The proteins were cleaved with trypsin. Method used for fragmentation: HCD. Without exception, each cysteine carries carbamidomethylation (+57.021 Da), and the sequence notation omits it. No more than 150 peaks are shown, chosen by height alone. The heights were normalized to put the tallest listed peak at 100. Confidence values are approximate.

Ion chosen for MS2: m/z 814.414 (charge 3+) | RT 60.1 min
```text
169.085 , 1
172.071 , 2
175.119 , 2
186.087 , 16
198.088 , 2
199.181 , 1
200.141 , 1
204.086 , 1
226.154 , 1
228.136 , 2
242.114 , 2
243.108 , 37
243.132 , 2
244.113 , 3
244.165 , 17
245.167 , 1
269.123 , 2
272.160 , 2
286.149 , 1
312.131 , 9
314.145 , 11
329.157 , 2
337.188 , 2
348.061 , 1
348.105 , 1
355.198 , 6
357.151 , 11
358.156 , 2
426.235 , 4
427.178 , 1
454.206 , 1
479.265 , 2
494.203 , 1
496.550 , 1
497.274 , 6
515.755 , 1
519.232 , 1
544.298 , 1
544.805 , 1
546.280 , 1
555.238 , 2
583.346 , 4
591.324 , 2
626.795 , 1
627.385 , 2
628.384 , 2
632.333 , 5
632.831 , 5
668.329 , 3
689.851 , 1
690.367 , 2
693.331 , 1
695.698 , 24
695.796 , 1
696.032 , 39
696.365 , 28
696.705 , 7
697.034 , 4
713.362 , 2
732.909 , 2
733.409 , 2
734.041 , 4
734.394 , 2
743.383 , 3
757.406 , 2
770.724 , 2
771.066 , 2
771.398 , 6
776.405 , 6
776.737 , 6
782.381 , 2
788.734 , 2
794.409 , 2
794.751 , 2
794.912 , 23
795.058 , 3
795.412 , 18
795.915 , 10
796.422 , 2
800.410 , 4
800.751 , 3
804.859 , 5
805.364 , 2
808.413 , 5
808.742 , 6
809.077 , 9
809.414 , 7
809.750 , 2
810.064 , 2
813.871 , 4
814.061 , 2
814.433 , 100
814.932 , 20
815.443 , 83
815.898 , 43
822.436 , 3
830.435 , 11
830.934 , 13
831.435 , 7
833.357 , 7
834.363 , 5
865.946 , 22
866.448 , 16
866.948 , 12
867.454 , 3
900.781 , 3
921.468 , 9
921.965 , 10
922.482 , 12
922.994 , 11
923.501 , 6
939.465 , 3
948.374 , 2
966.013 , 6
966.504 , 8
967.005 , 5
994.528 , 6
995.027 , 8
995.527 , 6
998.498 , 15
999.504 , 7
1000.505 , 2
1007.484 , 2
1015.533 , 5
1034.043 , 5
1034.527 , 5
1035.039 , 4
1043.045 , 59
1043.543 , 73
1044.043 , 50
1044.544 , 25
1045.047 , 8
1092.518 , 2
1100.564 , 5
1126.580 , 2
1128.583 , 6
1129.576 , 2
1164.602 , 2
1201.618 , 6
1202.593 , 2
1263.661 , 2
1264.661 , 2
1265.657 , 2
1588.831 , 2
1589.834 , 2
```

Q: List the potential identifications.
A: [Carbamyl]-AAGNPGSLAAPIDHKPCSAPLEPK
Confidence in the match: 99%
Other contenders: none in contention

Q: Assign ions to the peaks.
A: int. GN (172.071); b2 (186.087); y2-18 (226.154); int. PGS (242.114); b3 (243.108); b3+i (244.113); y2 (244.165); y2+i (245.167); int. GNP (269.123); int. SLA (272.160); a4 (329.157); y3-18 (355.198); b4 (357.151); b4+i (358.156); int. PGSLA (426.235); b5 (454.206); b6-17 (494.203); int. PGSLAA (497.274); y5 (583.346); int. PIDHK (591.324); y11^2 (632.333); y11^2+i (632.831); y12^2 (689.851); b8-18 (693.331); b15-18^2 (713.362); y23^3 (776.405); y23^3+i (776.737); b9 (782.381); y14^2 (794.912); y14^2+i (795.412); y14^2+2i (795.915); y14^2+3i (796.422); precursor-18^3 (808.413); precursor-18^3+i (808.742); precursor-18^3+2i (809.077); precursor-18^3+3i (809.414); y15^2 (830.435); y15^2+i (830.934); y15^2+2i (831.435); y16^2 (865.946); y16^2+i (866.448); y16^2+2i (866.948); y16^2+3i (867.454); y17^2 (922.482); y18^2 (966.013); y19^2 (994.528); y19^2+i (995.027); y19^2+2i (995.527); y9 (998.498); y9+i (999.504); y9+2i (1000.505); y20-18^2 (1034.043); y20-17^2 (1034.527); y20^2 (1043.045); y20^2+i (1043.543); y20^2+2i (1044.043); y20^2+3i (1044.544); y10 (1126.580); y22^2 (1128.583); y11 (1263.661); y11+i (1264.661); y11+2i (1265.657); y14 (1588.831); y14+i (1589.834)